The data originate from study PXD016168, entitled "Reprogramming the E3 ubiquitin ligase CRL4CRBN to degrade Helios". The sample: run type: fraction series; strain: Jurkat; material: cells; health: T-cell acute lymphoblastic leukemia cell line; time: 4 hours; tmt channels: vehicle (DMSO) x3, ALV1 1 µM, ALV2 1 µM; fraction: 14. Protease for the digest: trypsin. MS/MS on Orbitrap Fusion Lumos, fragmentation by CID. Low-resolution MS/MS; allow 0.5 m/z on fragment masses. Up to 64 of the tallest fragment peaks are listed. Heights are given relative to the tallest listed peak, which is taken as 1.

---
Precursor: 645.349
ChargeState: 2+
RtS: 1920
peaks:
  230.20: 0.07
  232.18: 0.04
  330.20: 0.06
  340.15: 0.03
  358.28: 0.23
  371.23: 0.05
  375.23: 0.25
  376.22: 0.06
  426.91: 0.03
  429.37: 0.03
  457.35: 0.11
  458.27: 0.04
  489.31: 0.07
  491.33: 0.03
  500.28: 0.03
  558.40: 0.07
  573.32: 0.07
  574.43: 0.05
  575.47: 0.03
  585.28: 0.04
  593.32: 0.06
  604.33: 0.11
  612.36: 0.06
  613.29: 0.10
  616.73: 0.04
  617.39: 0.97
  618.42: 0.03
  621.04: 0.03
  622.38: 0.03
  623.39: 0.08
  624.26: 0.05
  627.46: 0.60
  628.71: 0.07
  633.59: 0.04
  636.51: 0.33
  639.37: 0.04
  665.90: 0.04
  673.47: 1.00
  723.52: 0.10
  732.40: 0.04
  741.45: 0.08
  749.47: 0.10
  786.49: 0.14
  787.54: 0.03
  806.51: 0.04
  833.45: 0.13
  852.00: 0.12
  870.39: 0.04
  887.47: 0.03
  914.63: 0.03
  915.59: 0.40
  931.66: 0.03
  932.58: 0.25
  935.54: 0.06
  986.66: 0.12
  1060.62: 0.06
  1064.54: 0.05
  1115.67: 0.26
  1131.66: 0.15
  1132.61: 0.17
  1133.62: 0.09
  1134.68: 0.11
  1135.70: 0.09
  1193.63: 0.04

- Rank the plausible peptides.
  (+229.16)-QVTDLEAER (very strong, 99%)

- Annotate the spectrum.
  b(4) 673.47, y(5) 617.39, b(6) 915.59, p-H2O++ 636.51, b(8) 1115.67, y(3) 375.23, y(8) 932.58, b(1) 358.28, b(5) 786.49, y(7) 833.45, b(7) 986.66, b(2) 457.35, b(3) 558.40, a(1) 330.20, y(3) isotope 376.22, y(6) 732.40, b(2) isotope 458.27, b(5) isotope 787.54, a(2) 429.37, y(5) isotope 618.42

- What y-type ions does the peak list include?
  y3, y5, y6, y7 and y8.